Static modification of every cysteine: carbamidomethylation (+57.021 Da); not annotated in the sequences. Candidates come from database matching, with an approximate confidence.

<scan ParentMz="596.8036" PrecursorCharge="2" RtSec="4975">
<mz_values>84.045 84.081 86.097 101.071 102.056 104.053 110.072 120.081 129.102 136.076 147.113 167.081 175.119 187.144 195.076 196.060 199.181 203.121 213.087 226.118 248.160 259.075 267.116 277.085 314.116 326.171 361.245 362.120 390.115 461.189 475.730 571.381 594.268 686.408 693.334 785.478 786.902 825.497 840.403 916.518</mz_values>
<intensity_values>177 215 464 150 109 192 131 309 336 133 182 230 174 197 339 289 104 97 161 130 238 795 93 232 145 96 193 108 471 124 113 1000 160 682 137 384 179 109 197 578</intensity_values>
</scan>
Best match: EM(+15.99)MVDPLLTK 99%
PTMs: oxidation on M2; Explained intensity: 64%; Cleavages seen: 7 of 9
Interpreted peaks: 147.113 y1, 248.160 y2, 361.245 y3, 571.381 y5, 686.408 y6, 785.478 y7, 916.518 y8, 277.085 b2, 129.102 y1-H2O, 213.087 b2-CH4SO, 259.075 b2-H2O, 390.115 b3-H2O, 102.056 a1, 326.171 int. DPL, 84.045 imm(E-H2O), 84.081 imm(K-NH3), 86.097 imm(L/I), 104.053 imm(M)

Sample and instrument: Organism of origin: Homo sapiens. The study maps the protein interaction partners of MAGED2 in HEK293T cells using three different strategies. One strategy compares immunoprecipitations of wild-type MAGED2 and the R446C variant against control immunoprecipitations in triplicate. Sample conditions: strain: HEK293T; material: cells. Proteins were proteolysed with trypsin. Ion dissociation was performed by HCD.